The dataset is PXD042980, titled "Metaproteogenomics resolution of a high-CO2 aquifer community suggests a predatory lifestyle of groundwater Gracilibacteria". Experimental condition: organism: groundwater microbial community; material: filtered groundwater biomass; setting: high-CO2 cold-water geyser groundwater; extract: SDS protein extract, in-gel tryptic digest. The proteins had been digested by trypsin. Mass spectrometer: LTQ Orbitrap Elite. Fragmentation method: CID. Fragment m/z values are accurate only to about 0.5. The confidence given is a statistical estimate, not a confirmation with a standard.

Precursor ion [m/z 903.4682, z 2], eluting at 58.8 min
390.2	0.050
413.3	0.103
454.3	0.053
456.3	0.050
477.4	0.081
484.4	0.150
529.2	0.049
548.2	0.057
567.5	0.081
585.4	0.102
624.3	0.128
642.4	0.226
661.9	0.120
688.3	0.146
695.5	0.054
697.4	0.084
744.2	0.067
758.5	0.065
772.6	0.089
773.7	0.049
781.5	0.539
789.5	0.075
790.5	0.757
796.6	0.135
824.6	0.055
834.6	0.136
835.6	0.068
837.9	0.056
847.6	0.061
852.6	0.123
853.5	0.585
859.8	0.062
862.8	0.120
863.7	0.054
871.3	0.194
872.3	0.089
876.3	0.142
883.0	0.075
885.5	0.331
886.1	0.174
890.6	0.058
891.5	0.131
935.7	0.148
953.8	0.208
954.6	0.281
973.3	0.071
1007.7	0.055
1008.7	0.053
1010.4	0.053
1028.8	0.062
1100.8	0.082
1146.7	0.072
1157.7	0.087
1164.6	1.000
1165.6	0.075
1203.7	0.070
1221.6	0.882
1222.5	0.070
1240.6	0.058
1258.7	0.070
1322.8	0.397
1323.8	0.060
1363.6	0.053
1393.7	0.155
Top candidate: IIWATGPLTGTM[Oxidation]ASTGGR, probability 99%
Mods: oxidation on M12
Molecular formula: C78H128N22O25S
Monoisotopic mass: 1804.9142 Da
Matched intensity: 73%
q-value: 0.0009
Annotation:
mz,ion
390.2,y4
413.3,b3
456.3,a4
477.4,y5
484.4,b4
548.2,y6
567.5,b5-H2O
585.4,b5
624.3,b6-H2O
642.4,b6
661.9,y14++
695.5,y7
697.4,y15++
781.5,y16-H2O++
790.5,y16++
796.6,y8
824.6,a8
834.6,b8-H2O
835.6,b8-H2O M+1
852.6,b8
853.5,y9
935.7,b9-H2O
953.8,b9
954.6,y10
1146.7,y12-H2O
1164.6,y12
1165.6,y12 M+1
1203.7,y13-H2O
1221.6,y13
1222.5,y13 M+1
1258.7,b12
1322.8,y14
1323.8,y14 M+1
1393.7,y15